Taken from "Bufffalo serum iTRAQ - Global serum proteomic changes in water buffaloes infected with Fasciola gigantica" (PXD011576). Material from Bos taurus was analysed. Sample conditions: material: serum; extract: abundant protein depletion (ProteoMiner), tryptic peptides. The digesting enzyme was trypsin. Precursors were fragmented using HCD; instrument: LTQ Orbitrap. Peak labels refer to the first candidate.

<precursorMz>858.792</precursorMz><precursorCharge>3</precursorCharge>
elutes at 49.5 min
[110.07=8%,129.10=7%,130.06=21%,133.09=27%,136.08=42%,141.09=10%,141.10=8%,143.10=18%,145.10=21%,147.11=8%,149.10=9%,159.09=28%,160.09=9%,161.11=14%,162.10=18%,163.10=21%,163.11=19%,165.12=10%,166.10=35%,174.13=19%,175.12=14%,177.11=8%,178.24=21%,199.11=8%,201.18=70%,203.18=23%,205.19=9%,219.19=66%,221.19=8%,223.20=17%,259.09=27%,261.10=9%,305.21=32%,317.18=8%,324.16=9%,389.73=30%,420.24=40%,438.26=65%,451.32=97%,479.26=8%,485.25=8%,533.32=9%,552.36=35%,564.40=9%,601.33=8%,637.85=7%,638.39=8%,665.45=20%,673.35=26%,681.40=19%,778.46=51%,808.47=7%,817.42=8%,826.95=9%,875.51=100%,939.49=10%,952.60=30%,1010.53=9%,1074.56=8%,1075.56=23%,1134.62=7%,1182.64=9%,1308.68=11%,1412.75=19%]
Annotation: y1 451.32; y2 552.36; y3 681.40; y4 778.46; y4^2+ 389.73; y5 875.51; y5^2+ 438.26; b7 1182.64; imm(Y) 136.08; imm(W) 159.09; whole tag 305.21
Best match: YLDK[iTRAQ8plex]TEQWSMLPPETK[iTRAQ8plex] [fairly high, 90%]
Modified residues: an iTRAQ 8-plex tag on K4 and an iTRAQ 8-plex tag on K16; Calculated monoisotopic mass: 2573.3661 Da; Bonds covered: 6 of 15; Neutral mass: 2573.354 Da